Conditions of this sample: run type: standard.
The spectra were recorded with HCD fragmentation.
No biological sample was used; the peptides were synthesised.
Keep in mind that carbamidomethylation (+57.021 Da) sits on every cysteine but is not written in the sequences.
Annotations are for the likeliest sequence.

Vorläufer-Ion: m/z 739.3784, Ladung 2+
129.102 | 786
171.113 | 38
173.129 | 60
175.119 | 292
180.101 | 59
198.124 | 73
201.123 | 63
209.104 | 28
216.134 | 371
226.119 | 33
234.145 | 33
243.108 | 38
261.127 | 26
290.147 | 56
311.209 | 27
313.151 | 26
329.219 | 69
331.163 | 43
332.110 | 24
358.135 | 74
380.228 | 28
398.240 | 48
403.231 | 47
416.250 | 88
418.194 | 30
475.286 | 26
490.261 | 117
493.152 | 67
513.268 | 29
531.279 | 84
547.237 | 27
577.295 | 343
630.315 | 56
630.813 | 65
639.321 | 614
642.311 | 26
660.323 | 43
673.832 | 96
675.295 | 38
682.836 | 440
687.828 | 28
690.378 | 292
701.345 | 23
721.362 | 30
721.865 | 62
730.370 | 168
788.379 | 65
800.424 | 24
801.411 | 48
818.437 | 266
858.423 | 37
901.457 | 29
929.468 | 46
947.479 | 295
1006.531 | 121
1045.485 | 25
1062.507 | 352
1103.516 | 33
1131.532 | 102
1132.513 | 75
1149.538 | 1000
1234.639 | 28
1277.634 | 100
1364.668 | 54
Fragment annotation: y1 (175.119), y2 (290.147), y3 (403.231), y4 (490.261), y5 (577.295), y6 (690.378), y7 (818.437), y8 (947.479), y9 (1062.507), y10 (1149.538), y11 (1277.634), y11²⁺ (639.321), y12 (1364.668), y12²⁺ (682.836), b2 (201.123), b3 (329.219), b4 (416.250), b5 (531.279), b6 (660.323), b7 (788.379), b8 (901.457), y7-H2O (800.424), y7-NH3 (801.411), y8-H2O (929.468), y9-NH3 (1045.485), y10-H2O (1131.532), y10-NH3 (1132.513), y11-H2O²⁺ (630.315), y11-NH3²⁺ (630.813), y12-H2O²⁺ (673.832), b3-H2O (311.209), b4-H2O (398.240), b5-H2O (513.268), b6-H2O (642.311), a2 (173.129), precursor-H2O²⁺ (730.370), internal SK-H2O (198.124), internal SK (216.134), internal KSD-H2O (313.151), internal KSD (331.163), internal SDE (332.110), internal SKSD (418.194)
Hits: {"LSKSDEQLSSLDR": "confident, 99%"}
Elemental formula: C60H104N18O25 | Mass error: +0.2 ppm | Intensity explained: 79% | Precursor neutral mass: 1476.742 Da | Residues the ladder does not order: none